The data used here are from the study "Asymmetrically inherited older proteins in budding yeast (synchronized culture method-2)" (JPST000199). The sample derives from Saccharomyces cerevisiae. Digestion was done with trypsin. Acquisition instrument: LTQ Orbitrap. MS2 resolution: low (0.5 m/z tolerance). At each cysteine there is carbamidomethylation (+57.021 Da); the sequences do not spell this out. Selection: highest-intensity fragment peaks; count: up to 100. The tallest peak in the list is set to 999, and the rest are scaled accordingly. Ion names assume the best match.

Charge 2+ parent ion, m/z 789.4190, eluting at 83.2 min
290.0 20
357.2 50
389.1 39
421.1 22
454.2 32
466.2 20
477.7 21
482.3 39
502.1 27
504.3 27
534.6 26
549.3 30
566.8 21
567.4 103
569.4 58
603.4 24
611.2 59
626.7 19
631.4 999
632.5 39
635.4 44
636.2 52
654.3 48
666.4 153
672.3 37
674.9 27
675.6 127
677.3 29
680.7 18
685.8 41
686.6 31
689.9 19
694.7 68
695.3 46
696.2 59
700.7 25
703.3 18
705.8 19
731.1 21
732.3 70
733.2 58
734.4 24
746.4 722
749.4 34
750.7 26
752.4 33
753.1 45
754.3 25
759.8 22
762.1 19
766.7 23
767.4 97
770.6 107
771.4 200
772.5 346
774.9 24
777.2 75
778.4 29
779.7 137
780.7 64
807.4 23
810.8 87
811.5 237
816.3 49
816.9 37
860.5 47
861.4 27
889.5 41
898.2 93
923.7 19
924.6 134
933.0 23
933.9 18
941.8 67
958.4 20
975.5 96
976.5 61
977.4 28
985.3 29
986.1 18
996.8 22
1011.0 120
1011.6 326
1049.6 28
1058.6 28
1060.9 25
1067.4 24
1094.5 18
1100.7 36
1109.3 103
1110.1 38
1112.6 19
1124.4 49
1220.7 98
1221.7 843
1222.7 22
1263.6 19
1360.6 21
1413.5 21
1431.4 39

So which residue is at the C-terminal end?
K (lysine).

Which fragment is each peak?
466.2 (y4) | 811.5 (y7) | 924.6 (y8) | 1011.6 (y9) | 1221.7 (y11) | 675.6 (y12++) | 357.2 (b3) | 454.2 (b4) | 654.3 (b6) | 767.4 (b7) | 1112.6 (b10) | 666.4 (y12-H2O++) | 749.4 (b7-H2O) | 567.4 (y5 or b5) | 1222.7 (y11 M+1)

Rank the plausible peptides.
IDQPISIDETELAK(+6)
Certainty: 99%

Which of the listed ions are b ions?
b3, b4, b6, b7 and b10.

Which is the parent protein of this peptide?
Vacuolar membrane protein PEP3 (PEP3, P27801), residues 902 to 915.

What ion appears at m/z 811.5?
You are looking at y7 at m/z 811.5, which corresponds to the last 7 residues (DETELAK), charge 1+.